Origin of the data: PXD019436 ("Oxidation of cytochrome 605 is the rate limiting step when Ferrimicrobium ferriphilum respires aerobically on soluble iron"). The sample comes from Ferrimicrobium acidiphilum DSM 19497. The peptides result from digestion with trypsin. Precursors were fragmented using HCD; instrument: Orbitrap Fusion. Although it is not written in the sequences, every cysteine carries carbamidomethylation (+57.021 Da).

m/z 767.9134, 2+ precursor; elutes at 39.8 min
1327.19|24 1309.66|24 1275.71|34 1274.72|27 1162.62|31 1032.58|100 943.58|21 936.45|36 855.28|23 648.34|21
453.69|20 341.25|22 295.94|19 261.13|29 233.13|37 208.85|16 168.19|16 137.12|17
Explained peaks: 1032.58 y(8); 1274.72 y(10); 261.13 b(2); 233.13 a(2)
Peptide: M[+15.9949]ILEPEELILYR
ID confidence: weak